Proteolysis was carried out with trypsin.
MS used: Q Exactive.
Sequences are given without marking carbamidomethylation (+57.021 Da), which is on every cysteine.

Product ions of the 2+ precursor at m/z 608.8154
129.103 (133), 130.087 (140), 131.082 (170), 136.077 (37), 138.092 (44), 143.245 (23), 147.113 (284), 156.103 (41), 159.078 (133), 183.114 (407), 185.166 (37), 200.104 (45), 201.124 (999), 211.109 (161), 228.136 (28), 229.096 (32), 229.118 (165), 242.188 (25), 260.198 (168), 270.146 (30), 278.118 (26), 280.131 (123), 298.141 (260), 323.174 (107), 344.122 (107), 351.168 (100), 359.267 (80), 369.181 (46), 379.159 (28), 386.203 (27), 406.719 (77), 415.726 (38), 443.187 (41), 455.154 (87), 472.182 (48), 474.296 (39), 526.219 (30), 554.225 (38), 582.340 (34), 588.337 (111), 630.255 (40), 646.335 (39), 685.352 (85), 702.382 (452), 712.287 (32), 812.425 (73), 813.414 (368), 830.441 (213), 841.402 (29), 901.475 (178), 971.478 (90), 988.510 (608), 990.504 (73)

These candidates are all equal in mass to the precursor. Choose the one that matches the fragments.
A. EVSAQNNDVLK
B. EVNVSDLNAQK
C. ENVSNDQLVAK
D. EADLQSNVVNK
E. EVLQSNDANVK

EVSAQNNDVLK, option A.

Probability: 0.99
Labelled peaks:
* 129.103 = y1-H2O+
* 130.087 = y1-NH3+
* 131.082 = int. SA-CO
* 147.113 = y1+
* 159.078 = int. SA
* 200.104 = int. AQ
* 201.124 = a2+
* 211.109 = b2-H2O+
* 229.096 = int. NN
* 229.118 = b2+
* 242.188 = y2-H2O+
* 260.198 = y2+
* 298.141 = b3-H2O+
* 344.122 = int. NND
* 359.267 = y3+
* 369.181 = b4-H2O+
* 386.203 = int. VSAQ
* 406.719 = y7-H2O++
* 415.726 = y7++
* 443.187 = int. NNDV
* 472.182 = int. QNND
* 474.296 = y4+
* 588.337 = y5+
* 685.352 = y6-NH3+
* 702.382 = y6+
* 812.425 = y7-H2O+
* 813.414 = y7-NH3+
* 830.441 = y7+
* 901.475 = y8+
* 971.478 = y9-NH3+
* 988.510 = y9+